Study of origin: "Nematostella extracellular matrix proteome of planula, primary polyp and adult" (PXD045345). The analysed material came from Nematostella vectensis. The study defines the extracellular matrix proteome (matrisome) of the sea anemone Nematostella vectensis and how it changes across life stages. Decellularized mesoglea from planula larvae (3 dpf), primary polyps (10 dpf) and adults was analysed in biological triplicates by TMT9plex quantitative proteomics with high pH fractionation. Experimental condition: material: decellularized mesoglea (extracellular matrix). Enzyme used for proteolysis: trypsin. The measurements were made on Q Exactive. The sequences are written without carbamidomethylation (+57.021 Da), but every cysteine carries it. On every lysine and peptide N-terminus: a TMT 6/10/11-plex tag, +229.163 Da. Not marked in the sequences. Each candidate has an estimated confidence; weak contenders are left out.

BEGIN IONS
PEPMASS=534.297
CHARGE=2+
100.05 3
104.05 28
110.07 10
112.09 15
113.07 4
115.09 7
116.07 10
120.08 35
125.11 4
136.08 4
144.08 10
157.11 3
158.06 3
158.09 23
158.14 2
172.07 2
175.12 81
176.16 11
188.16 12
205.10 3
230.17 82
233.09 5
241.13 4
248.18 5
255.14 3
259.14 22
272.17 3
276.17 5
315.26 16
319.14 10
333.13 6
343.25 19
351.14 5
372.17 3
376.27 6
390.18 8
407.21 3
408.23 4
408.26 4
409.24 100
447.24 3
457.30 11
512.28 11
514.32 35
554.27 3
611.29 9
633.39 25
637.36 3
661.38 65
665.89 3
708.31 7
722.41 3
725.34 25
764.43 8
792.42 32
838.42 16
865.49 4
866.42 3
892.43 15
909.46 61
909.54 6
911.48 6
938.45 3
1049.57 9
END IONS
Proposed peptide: LNGFMTR (0.99)
Calculated monoisotopic mass: 1066.5796 Da | Neutral mass: 1066.579 Da
Marked peaks: 175.12 y1 +R | 276.17 y2 +T | 407.21 y3 +M | 554.27 y4 +F | 611.29 y5 +G | 725.34 y6 +N | 343.25 b1 +L | 457.30 b2 +N | 514.32 b3 +G | 661.38 b4 +F | 792.42 b5 +M | 157.11 y1-H2O | 158.09 y1-NH3 | 259.14 y2-NH3 | 390.18 y3-NH3 | 708.31 y6-NH3 | 315.26 a1 | 633.39 a4 | 764.43 a5 | 144.08 int. NG-CO | 172.07 int. NG | 205.10 int. MT-CO | 233.09 int. MT | 319.14 int. NGF | 104.05 M immonium | 112.09 R-NH3 immonium | 120.08 F immonium | 230.17 intact tag